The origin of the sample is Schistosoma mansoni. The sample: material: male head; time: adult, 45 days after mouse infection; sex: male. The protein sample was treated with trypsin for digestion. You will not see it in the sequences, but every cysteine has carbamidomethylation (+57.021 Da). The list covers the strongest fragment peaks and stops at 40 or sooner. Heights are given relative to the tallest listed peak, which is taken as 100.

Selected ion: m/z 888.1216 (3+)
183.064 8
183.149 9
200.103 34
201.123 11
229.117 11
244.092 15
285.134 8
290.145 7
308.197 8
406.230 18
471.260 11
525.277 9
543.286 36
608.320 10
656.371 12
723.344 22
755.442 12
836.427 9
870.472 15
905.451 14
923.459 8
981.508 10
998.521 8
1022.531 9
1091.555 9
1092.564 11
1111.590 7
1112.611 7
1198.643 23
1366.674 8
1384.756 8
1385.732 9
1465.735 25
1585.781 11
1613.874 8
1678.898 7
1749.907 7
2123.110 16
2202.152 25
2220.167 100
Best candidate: AQQDPPIYHDLSVSLQDVLHGTTK
Estimated confidence: secure, 99%
Also possible: none
Mods: none
Explained intensity: 71%
Backbone bonds with an ion: 12 of 23
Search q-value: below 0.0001
Protein match: DnaJ homolog subfamily B member 13 (G4VQD2)
Position in protein: 152-175
Protein's organism: Schistosoma mansoni
Assignments: {"2220.167": "y20", "543.286": "y5", "200.103": "b2", "2202.152": "y20-H2O", "1198.643": "y11", "723.344": "internal PPIYHD", "406.230": "y4", "2123.110": "y19", "244.092": "internal QD", "870.472": "y8", "656.371": "y6", "755.442": "y7", "201.123": "internal LS", "471.260": "internal PPIY", "229.117": "internal DL", "608.320": "internal PPIYH", "981.508": "y9-NH3", "525.277": "y5-H2O", "308.197": "internal PPI", "1384.756": "y13", "998.521": "y9", "1749.907": "y16"}